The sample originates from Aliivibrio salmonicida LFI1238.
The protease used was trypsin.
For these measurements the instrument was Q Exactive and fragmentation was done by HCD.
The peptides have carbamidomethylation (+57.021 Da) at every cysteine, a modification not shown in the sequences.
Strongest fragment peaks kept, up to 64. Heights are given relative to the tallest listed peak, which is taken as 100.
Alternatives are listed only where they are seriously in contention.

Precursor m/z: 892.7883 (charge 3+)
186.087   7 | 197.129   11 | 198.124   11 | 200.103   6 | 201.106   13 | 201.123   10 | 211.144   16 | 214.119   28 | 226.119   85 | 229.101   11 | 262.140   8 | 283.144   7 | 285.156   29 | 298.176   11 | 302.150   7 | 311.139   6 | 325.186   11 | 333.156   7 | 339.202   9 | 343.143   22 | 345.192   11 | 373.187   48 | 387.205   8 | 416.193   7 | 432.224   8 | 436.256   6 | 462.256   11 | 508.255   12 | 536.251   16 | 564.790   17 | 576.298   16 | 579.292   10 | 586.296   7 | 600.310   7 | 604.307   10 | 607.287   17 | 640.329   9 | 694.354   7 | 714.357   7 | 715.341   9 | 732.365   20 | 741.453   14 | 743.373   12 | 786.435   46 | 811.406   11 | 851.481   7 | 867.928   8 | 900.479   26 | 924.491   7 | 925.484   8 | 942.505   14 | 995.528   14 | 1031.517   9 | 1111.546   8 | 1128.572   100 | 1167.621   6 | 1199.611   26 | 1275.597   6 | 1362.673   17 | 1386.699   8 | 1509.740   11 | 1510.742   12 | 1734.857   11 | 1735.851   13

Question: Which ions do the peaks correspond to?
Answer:
ion	m/z
y2 +DK	262.140
y4 +SL	462.256
y5 +N	576.298
y6^2+ +L	345.192
y7 +P	786.435
y8 +N	900.479
y9 +M	1031.517
y10 +P	1128.572
y10^2+	564.790
y11 +A	1199.611
y11^2+	600.310
y12 +Y	1362.673
y13 +F	1509.740
y15 +PQ	1734.857
y15^2+	867.928
b2 +VN	214.119
b3 +A	285.156
b4 +F	432.224
b6 +TA	604.307
b7 +Q	732.365
b9 +PI	942.505
b11 +PQ	1167.621
y10-NH3	1111.546
b6-H2O	586.296
b7-H2O	714.357
b7-NH3	715.341
b8-H2O	811.406
b9-H2O	924.491
b9-NH3	925.484
int. NA	186.087
int. QP-CO	198.124
int. AQ	200.103
int. PM-CO	201.106
int. SL	201.123
int. PI	211.144
int. QP	226.119
int. PM	229.101
int. FY-CO	283.144
int. FY	311.139
int. NPL	325.186
int. NAF	333.156
int. QPI	339.202
int. PMN	343.143
int. PQF	373.187
int. QPIP	436.256
int. PQFY	536.251
int. PQFYA	607.287
int. PLNSLD	640.329
y13 13C	1510.742
y15 13C	1735.851

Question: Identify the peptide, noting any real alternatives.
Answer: VNAFTAQPIPQFYAPMNPLNSLDK
Match probability: 99%

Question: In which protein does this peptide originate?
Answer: Protein TldD (tldD, B6EM94), residues 108 to 131.

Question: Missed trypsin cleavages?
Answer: Zero missed sites.

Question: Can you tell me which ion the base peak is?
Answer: The peak at m/z 1128.572 is the ion y10, which here means the last 10 residues (PMNPLNSLDK), charge 1+.